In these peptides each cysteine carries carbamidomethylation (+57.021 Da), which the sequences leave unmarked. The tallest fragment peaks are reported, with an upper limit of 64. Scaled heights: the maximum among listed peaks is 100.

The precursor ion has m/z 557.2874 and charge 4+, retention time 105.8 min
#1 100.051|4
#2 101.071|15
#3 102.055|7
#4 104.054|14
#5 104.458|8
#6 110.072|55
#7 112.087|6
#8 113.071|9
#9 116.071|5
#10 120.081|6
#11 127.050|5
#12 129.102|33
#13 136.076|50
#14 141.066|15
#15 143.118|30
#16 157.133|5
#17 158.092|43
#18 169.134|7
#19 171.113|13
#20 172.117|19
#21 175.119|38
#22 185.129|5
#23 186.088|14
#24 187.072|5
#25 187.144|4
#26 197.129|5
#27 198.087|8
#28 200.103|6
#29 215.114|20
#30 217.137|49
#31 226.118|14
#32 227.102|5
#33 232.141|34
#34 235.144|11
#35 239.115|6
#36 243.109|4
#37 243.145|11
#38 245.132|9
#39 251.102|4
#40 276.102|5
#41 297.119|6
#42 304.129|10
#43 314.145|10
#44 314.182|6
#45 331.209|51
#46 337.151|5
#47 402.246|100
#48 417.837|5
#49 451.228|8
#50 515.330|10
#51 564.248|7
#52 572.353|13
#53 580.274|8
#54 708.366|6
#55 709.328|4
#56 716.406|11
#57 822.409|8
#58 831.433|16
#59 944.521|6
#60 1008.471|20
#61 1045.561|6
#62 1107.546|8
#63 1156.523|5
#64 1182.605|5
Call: NAQNKPEYVHTLN[Deamidated]GSGLAVGR
Confidence: very strong
Competing matches: none
PTMs: deamidation on N13
Elemental formula: C95H152N30O32
Theoretical neutral mass: 2225.1189 Da
Explained intensity: 64%
Bond coverage: 12 of 20
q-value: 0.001
Protein: Serine--tRNA ligase (serS, Q7WCM7)
Residues whose order the peaks leave open: N1-A2, N4-H10, G14-S15
Peaks accounted for: {"immonium Q": 101.071, "immonium E": 102.055, "immonium H": 110.072, "immonium R-NH3": 112.087, "immonium Y": 136.076, "int. GL-CO": 143.118, "int. LA-CO": 157.133, "a(2)": 158.092, "int. GL": 171.113, "y(1)": 175.119, "int. LA": 185.129, "b(2)": 186.088, "int. AQ": 200.103, "y(2)-NH3": 215.114, "int. PE": 227.102, "y(2)": 232.141, "int. HT": 239.115, "int. QN": 243.109, "int. NK": 243.145, "b(3)-NH3": 297.119, "b(3)": 314.145, "y(3)-NH3": 314.182, "y(3)": 331.209, "y(4)": 402.246, "y(5)": 515.330, "y(6)": 572.353, "y(8)": 716.406, "y(9)": 831.433, "y(10)": 944.521, "y(11)": 1045.561}

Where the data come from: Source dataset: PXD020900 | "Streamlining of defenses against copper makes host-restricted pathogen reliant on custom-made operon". The sample was prepared from Bordetella bronchiseptica. Experimental condition: material: cells; medium: Stainer-Scholte medium. Proteins were subjected to digestion with trypsin. Analysis was carried out on Q Exactive.